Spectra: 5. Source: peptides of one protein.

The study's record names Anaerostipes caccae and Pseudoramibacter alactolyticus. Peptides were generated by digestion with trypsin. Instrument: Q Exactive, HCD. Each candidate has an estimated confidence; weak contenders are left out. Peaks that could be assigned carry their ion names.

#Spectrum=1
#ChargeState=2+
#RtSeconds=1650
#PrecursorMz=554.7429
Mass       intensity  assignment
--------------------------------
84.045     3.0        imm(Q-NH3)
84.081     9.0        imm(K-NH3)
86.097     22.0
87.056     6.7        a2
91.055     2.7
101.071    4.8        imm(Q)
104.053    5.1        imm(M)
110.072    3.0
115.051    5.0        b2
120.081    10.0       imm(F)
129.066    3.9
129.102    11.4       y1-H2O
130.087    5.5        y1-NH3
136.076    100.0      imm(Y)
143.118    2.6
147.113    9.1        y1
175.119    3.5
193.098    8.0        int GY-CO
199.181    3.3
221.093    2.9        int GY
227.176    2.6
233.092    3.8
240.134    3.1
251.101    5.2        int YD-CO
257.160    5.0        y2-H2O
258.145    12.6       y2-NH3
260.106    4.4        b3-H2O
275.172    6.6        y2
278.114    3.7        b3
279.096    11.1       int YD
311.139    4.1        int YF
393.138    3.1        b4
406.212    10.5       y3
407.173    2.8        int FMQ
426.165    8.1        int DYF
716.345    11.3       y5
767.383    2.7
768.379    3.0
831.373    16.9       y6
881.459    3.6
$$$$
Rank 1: GGYDYFMQK
Assignment confidence: 0.99

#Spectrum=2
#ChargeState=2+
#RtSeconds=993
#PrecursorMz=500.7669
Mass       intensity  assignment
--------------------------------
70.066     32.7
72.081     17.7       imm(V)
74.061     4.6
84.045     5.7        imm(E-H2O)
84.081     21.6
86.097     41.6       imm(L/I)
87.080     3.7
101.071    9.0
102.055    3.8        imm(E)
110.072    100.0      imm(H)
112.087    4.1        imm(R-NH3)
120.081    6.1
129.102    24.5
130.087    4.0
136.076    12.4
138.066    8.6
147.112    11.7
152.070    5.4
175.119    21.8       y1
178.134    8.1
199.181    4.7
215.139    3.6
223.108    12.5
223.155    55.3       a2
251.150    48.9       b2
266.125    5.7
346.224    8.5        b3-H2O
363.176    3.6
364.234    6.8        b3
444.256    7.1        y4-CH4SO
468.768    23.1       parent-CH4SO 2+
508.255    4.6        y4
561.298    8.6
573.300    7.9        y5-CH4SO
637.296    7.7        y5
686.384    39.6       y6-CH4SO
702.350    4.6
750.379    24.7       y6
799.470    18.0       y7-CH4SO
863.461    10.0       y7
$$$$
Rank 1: HLIESM[+15.9949]VR
Assignment confidence: 0.99

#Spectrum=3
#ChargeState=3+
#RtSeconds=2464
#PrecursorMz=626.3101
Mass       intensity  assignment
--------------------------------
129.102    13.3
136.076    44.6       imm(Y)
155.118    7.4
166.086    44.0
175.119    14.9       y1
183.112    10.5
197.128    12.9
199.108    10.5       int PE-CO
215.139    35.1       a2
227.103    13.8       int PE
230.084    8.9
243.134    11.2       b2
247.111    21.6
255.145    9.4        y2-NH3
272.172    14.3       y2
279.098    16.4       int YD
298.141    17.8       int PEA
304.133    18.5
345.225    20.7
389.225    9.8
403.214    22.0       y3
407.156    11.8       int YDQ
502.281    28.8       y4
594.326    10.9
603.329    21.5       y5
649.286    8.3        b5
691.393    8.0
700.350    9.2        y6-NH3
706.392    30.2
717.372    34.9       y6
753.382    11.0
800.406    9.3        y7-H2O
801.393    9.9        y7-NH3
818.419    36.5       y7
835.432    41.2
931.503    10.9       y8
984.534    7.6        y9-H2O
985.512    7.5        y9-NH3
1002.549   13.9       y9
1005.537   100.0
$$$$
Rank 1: EIYDQPEALTNTVMPR
Assignment confidence: 0.99

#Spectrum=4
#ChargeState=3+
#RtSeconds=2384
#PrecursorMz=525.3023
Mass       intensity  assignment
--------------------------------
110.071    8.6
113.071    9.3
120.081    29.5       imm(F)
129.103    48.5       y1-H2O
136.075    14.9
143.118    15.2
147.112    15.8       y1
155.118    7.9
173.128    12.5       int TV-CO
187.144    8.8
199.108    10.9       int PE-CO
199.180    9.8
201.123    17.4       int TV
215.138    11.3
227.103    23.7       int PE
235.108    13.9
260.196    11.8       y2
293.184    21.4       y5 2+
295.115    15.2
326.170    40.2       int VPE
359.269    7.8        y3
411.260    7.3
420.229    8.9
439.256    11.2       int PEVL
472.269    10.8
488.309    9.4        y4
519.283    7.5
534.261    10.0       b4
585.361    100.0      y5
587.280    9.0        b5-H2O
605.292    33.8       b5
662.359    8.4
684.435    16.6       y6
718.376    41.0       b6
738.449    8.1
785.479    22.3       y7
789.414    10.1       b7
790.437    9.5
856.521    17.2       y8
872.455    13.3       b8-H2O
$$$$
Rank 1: KFEEAIATVPEVLK
Assignment confidence: 0.99

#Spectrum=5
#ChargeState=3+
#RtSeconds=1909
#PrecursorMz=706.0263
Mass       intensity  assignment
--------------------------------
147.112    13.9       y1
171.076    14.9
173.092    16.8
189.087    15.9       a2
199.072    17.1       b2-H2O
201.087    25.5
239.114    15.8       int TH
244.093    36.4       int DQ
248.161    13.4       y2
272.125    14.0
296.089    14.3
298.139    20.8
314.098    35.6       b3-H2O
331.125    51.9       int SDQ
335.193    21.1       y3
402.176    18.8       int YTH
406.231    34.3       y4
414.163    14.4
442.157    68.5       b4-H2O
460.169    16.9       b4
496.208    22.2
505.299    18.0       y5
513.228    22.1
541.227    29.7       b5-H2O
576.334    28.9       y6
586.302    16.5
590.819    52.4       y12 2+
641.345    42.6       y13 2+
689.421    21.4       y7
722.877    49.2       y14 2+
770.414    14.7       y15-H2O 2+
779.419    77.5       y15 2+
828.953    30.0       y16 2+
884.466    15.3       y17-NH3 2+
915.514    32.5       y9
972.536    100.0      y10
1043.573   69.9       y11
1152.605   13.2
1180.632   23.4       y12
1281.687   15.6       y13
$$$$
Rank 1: ESDQVLYTHAGPEIAVASTK
Assignment confidence: 0.99

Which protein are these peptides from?
Glutamine--fructose-6-phosphate aminotransferase [isomerizing] (glmS, B0MBM7, Anaerostipes caccae).

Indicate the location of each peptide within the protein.
GGYDYFMQK (245-253), EIYDQPEALTNTVMPR (254-269), HLIESMVR (310-317), ESDQVLYTHAGPEIAVASTK (381-400), KFEEAIATVPEVLK (434-447).

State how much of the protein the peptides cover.
Coverage 11% (67/606 residues).